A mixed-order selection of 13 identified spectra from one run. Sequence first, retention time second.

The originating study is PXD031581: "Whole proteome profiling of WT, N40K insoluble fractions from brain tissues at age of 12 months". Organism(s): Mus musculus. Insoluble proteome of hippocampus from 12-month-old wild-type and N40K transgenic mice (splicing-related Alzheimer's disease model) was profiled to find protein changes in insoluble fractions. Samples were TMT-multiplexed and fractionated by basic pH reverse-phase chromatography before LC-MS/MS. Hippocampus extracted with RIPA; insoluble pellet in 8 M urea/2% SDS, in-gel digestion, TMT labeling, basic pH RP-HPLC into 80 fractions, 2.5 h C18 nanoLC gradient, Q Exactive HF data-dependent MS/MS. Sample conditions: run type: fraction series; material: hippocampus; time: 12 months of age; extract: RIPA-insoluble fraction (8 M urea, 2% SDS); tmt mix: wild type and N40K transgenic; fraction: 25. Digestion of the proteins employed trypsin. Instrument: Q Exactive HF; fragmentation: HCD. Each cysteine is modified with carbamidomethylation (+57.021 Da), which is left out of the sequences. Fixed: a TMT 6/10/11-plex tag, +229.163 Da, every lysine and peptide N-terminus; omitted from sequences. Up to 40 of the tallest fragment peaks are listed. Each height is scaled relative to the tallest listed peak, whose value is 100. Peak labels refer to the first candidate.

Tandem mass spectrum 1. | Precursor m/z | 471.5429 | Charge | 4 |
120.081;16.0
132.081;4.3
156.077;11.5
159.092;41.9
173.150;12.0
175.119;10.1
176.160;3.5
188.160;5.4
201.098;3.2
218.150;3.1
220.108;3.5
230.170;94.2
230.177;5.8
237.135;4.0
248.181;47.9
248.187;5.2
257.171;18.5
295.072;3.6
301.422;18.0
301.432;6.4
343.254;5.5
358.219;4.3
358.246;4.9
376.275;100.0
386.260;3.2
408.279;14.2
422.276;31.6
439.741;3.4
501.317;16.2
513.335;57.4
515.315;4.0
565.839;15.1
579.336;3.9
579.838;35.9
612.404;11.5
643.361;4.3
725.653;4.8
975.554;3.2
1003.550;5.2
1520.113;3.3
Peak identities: {"159.09": "immonium W", "230.17": "intact tag", "237.14": "int VH", "257.17": "y2²⁺", "358.25": "b2²⁺", "376.28": "y1", "422.28": "b3²⁺", "513.34": "y2", "515.32": "b4²⁺", "579.84": "b5²⁺", "612.40": "y3"}
Best candidate: KQQWEIVHK
Confidence in the match: very strong, 99%
Eluted at 44.2 min

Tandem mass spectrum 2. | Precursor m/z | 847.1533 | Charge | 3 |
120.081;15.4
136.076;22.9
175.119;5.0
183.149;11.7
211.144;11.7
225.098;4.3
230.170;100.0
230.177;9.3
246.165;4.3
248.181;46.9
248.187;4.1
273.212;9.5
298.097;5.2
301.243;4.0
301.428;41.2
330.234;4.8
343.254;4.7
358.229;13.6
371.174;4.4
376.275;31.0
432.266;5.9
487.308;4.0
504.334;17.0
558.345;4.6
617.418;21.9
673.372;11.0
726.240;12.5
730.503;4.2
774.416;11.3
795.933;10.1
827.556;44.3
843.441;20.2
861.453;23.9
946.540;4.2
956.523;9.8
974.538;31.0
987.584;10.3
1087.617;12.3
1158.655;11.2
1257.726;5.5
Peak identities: {"183.15": "int PL-CO", "211.14": "int PL", "225.10": "int SH", "230.17": "intact tag", "298.10": "int HC", "330.23": "a1", "358.23": "b1", "371.17": "int CPL", "376.28": "y1", "487.31": "y2-NH3", "504.33": "y2", "558.35": "b3", "617.42": "y3", "673.37": "b4", "730.50": "y4", "774.42": "b5", "827.56": "y5", "843.44": "b6-H2O", "861.45": "b6", "946.54": "a7", "956.52": "b7-H2O", "974.54": "b7", "987.58": "y6", "1087.62": "b8", "1158.66": "b9", "1257.73": "b10"}
Best candidate: QLSDTSIIAVASHCPLLQK
Confidence in the match: very strong, 99%
Eluted at 91.8 min

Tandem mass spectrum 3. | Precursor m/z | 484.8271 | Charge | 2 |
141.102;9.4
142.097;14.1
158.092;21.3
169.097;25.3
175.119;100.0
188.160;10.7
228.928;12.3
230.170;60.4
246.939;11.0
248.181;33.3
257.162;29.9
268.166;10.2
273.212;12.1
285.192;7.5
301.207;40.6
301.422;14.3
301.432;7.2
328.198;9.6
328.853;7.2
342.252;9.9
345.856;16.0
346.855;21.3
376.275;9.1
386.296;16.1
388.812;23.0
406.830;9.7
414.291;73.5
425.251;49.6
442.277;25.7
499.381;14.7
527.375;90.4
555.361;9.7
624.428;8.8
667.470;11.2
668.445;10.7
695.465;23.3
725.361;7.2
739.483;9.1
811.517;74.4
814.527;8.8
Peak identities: {"141.10": "int PA-CO", "158.09": "y1-NH3", "169.10": "int PA", "175.12": "y1", "230.17": "intact tag", "257.16": "y2-NH3", "268.17": "int PAV", "273.21": "a1", "301.21": "b1", "328.20": "y3-NH3", "386.30": "a2", "414.29": "b2", "425.25": "y4-NH3", "442.28": "y4", "499.38": "a3", "527.38": "b3", "555.36": "y5", "624.43": "b4", "667.47": "a5", "668.45": "y6", "695.47": "b5"}
Best candidate: ALLPAVR
Confidence in the match: very strong, 99%
Eluted at 52.4 min

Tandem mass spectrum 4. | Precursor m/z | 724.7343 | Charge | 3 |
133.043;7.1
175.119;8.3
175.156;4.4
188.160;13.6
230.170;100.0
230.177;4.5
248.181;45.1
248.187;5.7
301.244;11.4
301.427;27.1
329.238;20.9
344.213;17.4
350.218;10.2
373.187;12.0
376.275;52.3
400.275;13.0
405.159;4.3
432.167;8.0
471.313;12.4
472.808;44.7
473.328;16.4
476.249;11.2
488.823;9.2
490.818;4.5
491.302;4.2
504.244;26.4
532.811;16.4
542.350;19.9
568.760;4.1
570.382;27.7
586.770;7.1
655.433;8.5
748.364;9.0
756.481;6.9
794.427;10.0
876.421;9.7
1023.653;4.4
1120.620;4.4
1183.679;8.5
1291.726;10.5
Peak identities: {"133.04": "immonium C(cam)", "230.17": "intact tag", "344.21": "b1", "373.19": "int PFQ", "376.28": "y1", "405.16": "int CPF", "473.33": "y2", "476.25": "a2", "504.24": "b2", "570.38": "y3", "748.36": "b4", "876.42": "b5", "1023.65": "y7", "1183.68": "y8"}
Best candidate: NCPFQLCSPIRPPK
Confidence in the match: very strong, 99%
Eluted at 74.8 min

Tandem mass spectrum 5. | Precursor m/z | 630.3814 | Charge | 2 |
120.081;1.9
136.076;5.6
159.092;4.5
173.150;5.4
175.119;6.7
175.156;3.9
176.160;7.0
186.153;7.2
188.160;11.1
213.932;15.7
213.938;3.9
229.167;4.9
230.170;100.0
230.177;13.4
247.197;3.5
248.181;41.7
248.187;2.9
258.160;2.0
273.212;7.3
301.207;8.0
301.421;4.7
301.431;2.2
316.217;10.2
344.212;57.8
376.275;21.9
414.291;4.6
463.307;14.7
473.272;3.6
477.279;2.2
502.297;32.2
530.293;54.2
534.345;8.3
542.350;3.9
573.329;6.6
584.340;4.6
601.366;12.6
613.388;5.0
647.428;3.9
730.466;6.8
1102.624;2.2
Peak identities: {"159.09": "immonium W", "230.17": "intact tag", "316.22": "a1", "344.21": "b1", "376.28": "y1", "463.31": "y2", "502.30": "a2", "530.29": "b2", "534.35": "y3", "601.37": "a3", "613.39": "y4-H2O", "730.47": "y5"}
Best candidate: NWVPASK
Confidence in the match: strong, 95%
Eluted at 46.2 min

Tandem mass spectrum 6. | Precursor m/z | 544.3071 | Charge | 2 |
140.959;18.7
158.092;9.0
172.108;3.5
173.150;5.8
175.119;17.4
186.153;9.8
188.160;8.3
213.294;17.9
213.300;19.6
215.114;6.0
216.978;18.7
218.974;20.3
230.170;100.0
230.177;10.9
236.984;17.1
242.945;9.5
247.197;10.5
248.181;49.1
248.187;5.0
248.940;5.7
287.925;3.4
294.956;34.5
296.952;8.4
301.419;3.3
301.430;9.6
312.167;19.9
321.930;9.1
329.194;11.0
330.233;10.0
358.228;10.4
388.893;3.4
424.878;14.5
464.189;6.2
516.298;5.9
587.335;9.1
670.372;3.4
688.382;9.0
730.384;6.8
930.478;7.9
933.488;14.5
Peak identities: {"158.09": "y1-NH3", "175.12": "y1", "215.11": "y2-NH3", "230.17": "intact tag", "312.17": "y3-NH3", "329.19": "y3", "330.23": "a1", "358.23": "b1", "516.30": "b3", "587.34": "b4", "670.37": "b5-H2O", "688.38": "b5", "730.38": "y8"}
Best candidate: QASATAPGR
Confidence in the match: very strong, 99%
Eluted at 15.0 min

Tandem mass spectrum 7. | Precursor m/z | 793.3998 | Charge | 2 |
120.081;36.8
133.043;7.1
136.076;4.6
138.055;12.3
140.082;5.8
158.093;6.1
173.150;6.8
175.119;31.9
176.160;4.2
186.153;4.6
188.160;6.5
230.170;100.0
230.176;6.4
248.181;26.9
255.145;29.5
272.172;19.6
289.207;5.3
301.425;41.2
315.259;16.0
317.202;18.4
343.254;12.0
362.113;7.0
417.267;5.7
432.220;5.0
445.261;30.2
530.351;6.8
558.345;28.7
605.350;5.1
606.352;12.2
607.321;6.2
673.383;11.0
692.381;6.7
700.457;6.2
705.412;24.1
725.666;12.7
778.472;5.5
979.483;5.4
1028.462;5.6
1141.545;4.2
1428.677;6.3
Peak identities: {"120.08": "immonium F", "133.04": "immonium C(cam)", "158.09": "y1-NH3", "175.12": "y1", "230.17": "intact tag", "255.15": "y2-NH3", "272.17": "y2", "289.21": "a1", "317.20": "b1", "362.11": "int CNS", "417.27": "a2", "445.26": "b2", "530.35": "a3", "558.35": "b3", "607.32": "y5", "705.41": "b4", "979.48": "b6", "1028.46": "y8", "1141.55": "y9"}
Best candidate: SQLFCNSFTPR
Confidence in the match: strong, 90%
Eluted at 64.0 min

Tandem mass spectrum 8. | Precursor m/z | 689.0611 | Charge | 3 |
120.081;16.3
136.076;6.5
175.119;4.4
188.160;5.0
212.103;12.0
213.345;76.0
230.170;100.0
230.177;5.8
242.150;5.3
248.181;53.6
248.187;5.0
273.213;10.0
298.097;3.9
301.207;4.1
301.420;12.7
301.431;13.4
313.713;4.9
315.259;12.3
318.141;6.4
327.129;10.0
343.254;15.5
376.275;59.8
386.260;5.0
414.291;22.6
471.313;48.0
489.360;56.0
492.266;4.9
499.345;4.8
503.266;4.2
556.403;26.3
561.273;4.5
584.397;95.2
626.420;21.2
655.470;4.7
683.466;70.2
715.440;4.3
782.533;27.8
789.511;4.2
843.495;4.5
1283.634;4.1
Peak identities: {"212.10": "int PN", "230.17": "intact tag", "242.15": "int AGI", "298.10": "int CH", "313.71": "y3²⁺", "315.26": "a1", "327.13": "int PND", "343.25": "b1", "376.28": "y1", "414.29": "b2", "471.31": "b3", "489.36": "y2", "556.40": "a4", "584.40": "b4", "626.42": "y3", "655.47": "a5", "683.47": "b5", "782.53": "b6", "1283.63": "y9"}
Best candidate: LAGIVVPNDGNCHLK
Confidence in the match: very strong, 99%
Eluted at 71.1 min

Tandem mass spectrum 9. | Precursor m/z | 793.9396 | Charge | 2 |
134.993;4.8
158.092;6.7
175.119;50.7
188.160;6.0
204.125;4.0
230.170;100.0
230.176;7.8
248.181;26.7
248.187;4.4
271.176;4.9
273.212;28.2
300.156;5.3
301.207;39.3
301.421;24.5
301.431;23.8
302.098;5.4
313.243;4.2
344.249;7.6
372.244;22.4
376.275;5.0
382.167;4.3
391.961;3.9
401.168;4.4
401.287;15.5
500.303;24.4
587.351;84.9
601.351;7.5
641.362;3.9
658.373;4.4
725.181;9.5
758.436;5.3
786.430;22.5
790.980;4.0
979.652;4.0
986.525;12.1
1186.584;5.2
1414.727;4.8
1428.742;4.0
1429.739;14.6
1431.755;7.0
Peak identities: {"158.09": "y1-NH3", "175.12": "y1", "230.17": "intact tag", "271.18": "y2-NH3", "273.21": "a1", "300.16": "int GEL", "301.21": "b1", "302.10": "int DGE", "344.25": "a2", "372.24": "b2", "401.17": "int VDGE", "401.29": "y3", "500.30": "b3", "587.35": "y5", "601.35": "b4", "658.37": "b5", "758.44": "a6", "786.43": "b6", "986.53": "y9", "1186.58": "b10"}
Best candidate: AAQTGQVDGELIR
Confidence in the match: very strong, 99%
Eluted at 38.6 min

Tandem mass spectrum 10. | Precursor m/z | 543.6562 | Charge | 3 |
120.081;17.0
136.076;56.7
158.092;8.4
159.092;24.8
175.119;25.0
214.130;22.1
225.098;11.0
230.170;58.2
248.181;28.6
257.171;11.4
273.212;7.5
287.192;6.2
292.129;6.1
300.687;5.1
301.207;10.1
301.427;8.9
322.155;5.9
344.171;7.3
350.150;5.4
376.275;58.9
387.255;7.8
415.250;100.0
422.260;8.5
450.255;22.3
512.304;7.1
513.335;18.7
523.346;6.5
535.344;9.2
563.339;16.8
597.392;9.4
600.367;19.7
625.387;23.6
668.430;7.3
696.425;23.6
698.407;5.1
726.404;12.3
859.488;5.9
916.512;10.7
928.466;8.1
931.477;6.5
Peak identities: {"136.08": "immonium Y", "225.10": "int SH", "230.17": "intact tag", "257.17": "y2²⁺", "273.21": "a1", "292.13": "int AYG", "300.69": "y3²⁺", "301.21": "b1", "376.28": "y1", "387.26": "a2", "415.25": "b2", "512.30": "b3", "513.34": "y2", "597.39": "a4", "600.37": "y3", "625.39": "b4", "668.43": "a5", "696.43": "b5", "859.49": "b6", "916.51": "b7"}
Best candidate: ANPLAYGISHK
Confidence in the match: very strong, 99%
Eluted at 55.3 min

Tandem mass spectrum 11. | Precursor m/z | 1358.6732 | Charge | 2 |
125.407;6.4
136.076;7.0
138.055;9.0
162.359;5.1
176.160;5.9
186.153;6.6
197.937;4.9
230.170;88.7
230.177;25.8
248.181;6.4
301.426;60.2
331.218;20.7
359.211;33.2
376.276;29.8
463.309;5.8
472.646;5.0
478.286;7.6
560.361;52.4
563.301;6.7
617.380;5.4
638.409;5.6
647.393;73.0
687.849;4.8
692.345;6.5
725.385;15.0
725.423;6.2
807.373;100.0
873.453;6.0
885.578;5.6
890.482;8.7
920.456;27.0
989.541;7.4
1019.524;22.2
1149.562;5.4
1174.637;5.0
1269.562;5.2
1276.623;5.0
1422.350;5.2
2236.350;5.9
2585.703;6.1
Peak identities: {"136.08": "immonium Y", "230.17": "intact tag", "331.22": "a1", "359.21": "b1", "376.28": "y1", "463.31": "y2", "478.29": "a2", "560.36": "y3", "563.30": "b3", "647.39": "y4", "692.35": "b4", "807.37": "b5", "873.45": "y6-NH3", "890.48": "y6", "920.46": "b6", "989.54": "y7", "1019.52": "b7", "1276.62": "b9"}
Best candidate: EFGEDLVEQNSSYVQDSPSK
Confidence in the match: very strong, 99%
Eluted at 73.9 min

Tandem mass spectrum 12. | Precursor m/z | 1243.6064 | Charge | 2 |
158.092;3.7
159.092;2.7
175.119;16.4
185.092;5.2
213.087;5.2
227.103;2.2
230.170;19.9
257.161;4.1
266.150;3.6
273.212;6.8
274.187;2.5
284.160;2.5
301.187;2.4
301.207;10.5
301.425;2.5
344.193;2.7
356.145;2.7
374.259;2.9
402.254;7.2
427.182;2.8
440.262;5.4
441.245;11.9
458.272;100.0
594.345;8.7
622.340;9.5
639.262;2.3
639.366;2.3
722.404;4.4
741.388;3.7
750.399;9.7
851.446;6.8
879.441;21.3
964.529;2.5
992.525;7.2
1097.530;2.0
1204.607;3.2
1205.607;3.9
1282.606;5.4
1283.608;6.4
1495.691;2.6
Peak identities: {"158.09": "y1-NH3", "159.09": "immonium W", "175.12": "y1", "185.09": "int PS", "213.09": "int PD", "227.10": "int PE", "230.17": "intact tag", "257.16": "y2-NH3", "266.15": "int PSV-H2O", "273.21": "a1", "274.19": "y2", "284.16": "int PSV", "301.21": "b1", "344.19": "y3-NH3", "356.15": "int PEE", "374.26": "a2", "402.25": "b2", "427.18": "int PEEA", "440.26": "y4-H2O", "441.25": "y4-NH3", "458.27": "y4", "594.35": "a4", "622.34": "b4", "639.26": "int PEEAPD", "722.40": "a5", "741.39": "y7", "750.40": "b5", "851.45": "a6", "879.44": "b6", "964.53": "a7", "992.53": "b7", "1204.61": "b9", "1205.61": "b9 M+1", "1282.61": "y11", "1283.61": "y11 M+1"}
Best candidate: ATGYQELPDWPEEAPDPSVR
Confidence in the match: very strong, 99%
Eluted at 81.4 min

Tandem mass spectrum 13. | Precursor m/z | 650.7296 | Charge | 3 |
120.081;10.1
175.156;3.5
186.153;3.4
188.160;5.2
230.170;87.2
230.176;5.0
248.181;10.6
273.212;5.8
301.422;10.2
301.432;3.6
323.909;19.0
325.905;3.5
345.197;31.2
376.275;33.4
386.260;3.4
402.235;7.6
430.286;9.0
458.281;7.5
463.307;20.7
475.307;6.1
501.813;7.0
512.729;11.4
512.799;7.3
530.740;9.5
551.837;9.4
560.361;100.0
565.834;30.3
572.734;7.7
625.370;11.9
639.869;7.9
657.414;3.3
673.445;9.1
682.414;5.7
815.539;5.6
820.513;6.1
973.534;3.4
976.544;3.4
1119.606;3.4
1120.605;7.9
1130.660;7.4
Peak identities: {"120.08": "immonium F", "230.17": "intact tag", "345.20": "b1", "376.28": "y1", "430.29": "a2", "458.28": "b2", "463.31": "y2", "560.36": "y3", "565.83": "b5²⁺", "673.45": "y4", "815.54": "b3", "820.51": "y5", "1130.66": "b5"}
Best candidate: DIKWEFIPSK
Confidence in the match: very strong, 99%
Eluted at 86.5 min